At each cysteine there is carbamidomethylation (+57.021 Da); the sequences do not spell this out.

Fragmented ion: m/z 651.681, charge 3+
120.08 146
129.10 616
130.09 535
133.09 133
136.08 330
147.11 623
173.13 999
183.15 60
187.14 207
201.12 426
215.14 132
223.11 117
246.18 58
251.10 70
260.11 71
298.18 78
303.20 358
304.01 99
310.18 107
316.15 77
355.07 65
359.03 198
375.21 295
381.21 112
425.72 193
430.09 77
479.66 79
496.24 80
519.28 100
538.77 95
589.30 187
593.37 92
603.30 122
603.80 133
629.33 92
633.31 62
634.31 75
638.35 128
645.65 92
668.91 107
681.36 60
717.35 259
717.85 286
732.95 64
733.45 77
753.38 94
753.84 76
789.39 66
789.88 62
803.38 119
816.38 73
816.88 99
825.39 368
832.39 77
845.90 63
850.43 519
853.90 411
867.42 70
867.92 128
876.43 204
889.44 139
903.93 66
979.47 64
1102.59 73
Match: YSPLSVLTIEPDGSIAYK (confidence 90%)
Mods: none; Chemical formula: C90H141N19O29; Calculated monoisotopic mass: 1952.0143 Da; Intensity explained: 33%; From protein: Growth/differentiation factor 9 (GDF9, O60383); Residues: 424-441; Measured neutral mass: 1952.021 Da; Residues the ladder does not order: Y1-S2, P3-I9, G13-I15
Fragment ions:
147.11 → y1
129.10 → y1-H2O
130.09 → y1-NH3
850.43 → y8
136.08 → immonium Y
425.72 → y8 2+
638.35 → y6
223.11 → a2
381.21 → y3
310.18 → y2
753.38 → y7
629.33 → b6-H2O
298.18 → SPL internal
251.10 → b2
979.47 → y9

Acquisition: Sample organism: Homo sapiens. Recorded for this sample: material: oocyte (single cell); time: germinal vesicle stage; treatment: none (immature). Enzyme used for proteolysis: trypsin. Spectra from Q Exactive HF, fragmentation method HCD.